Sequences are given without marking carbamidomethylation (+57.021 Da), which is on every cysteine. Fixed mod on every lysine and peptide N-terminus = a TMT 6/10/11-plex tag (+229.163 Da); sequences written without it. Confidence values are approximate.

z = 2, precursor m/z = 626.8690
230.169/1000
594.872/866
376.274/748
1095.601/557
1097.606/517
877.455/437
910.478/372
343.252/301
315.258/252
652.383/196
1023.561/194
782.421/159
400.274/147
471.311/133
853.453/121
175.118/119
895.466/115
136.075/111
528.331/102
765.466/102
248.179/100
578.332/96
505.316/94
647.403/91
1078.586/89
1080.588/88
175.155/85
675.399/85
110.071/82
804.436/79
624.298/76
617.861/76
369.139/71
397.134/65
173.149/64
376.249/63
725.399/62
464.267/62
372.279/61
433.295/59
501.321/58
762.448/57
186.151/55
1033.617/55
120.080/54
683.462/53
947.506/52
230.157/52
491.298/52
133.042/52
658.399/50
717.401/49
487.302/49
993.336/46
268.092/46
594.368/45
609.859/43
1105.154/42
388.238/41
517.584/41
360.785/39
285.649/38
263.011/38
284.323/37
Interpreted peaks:
imm F	120.080
whole tag	230.169
a1	315.258
b1	343.252
a2	372.279
y1	376.274
b2	400.274
b3	471.311
y2	491.298
b4	528.331
y3	578.332
parent-H2O 2+	617.861
a5	647.403
b5	675.399
y4	725.399
y5	782.421
y6	853.453
b7	877.455
y7	910.478
Best hit: LGAGFSDK
Reliability: 99%
Modified residues: only the fixed ones
Chemical formula: C51[13C]8H95N11[15N]2O16
Mass error: +0.5 ppm
Matched intensity: 47%
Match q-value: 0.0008
Observed mass: 1251.723 Da
Stretches of unproven order: none

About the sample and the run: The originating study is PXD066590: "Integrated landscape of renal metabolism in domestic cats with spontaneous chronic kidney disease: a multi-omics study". The sample is from Felis catus. Sample details: material: kidney cortex. The enzyme used for digestion was trypsin. Instrument = Orbitrap Fusion Lumos.